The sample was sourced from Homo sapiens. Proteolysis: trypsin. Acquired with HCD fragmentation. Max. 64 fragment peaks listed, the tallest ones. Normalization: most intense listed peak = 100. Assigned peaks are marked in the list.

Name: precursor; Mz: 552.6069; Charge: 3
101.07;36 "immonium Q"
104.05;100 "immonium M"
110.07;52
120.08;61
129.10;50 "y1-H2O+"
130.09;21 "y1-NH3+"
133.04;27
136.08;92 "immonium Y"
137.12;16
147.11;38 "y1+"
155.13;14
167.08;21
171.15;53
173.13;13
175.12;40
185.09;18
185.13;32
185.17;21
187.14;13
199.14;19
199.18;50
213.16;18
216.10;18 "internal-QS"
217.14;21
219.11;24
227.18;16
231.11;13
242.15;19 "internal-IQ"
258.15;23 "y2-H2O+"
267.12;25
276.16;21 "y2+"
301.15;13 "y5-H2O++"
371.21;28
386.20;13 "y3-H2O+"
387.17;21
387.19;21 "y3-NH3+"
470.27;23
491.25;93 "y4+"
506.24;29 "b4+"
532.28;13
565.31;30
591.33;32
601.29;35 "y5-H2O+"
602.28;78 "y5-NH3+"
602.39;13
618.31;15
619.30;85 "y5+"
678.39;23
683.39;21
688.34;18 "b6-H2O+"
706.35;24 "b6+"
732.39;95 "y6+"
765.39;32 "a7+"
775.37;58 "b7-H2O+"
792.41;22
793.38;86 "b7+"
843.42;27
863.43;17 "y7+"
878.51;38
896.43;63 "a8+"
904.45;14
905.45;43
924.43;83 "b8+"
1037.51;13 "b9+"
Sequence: ERYGISSMIQSQEK
Assignment confidence: 0.99
Modifications: none
Precursor error: +0.2 ppm
Matched intensity: 58%
Bond coverage: 8 of 13
Source protein: Aspartate--tRNA ligase, cytoplasmic (DARS1, P14868)
Protein positions: 27-40